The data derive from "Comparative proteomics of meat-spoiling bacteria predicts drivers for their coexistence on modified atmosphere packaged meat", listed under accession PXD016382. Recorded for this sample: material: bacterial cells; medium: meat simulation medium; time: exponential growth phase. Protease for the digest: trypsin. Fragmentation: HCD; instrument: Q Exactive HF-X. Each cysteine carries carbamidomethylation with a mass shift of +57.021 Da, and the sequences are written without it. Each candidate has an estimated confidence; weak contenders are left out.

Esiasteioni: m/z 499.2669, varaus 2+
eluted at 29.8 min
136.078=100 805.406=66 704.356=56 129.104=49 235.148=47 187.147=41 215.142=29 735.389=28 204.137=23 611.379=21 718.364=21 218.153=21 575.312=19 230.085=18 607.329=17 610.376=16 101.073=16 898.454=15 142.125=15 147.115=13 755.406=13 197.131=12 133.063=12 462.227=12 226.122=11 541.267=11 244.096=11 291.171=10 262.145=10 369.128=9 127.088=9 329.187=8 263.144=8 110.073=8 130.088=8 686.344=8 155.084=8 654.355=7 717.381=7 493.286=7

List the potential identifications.
VYQNFQAK
Confidence: high, 99%

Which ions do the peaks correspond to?
imm Q at 101.073, y1-H2O at 129.104, y1-NH3 at 130.088, imm Y at 136.078, y1 at 147.115, y2 at 218.153, a2 at 235.148, b2 at 263.144, y3-NH3 at 329.187, y4 at 493.286, y5 at 607.329, y6-NH3 at 718.364, y6 at 735.389, y7 at 898.454
Further peaks fit a co-eluting peptide: DQTLSYSGK (2+), giving y2 at 204.137, b2 at 244.096, y3 at 291.171, y5 at 541.267, y6 at 654.355, y7 at 755.406